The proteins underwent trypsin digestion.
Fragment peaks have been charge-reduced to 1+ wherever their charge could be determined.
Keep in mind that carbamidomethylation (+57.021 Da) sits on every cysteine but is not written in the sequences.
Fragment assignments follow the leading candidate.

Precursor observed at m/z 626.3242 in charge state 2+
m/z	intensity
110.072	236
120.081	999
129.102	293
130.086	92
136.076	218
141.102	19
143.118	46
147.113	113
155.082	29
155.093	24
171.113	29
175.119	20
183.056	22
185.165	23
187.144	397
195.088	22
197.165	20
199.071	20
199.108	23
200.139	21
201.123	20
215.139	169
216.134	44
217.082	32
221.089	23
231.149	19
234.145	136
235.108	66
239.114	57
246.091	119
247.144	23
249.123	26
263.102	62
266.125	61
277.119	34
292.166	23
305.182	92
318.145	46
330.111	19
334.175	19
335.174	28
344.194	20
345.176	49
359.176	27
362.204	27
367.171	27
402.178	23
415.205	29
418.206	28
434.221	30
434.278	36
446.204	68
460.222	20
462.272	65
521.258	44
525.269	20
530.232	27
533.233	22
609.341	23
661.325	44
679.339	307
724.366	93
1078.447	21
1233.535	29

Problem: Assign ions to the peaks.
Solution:
147.113: y(1)
234.145: y(2)
362.204: y(3)
525.269: y(4)
679.339: y(6)
215.139: b(2)
460.222: b(4)
129.102: y(1)-18
130.086: y(1)-17
216.134: y(2)-18
344.194: y(3)-18
345.176: y(3)-17
661.325: y(6)-18
187.144: a(2)
318.145: int. PGY
359.176: int. LMN
446.204: int. PGYQ
533.233: int. PGYQS
136.076: Imm-Y

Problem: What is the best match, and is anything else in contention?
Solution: TLMNIPGYQSK (firm)

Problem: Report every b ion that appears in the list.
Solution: b2 and b4.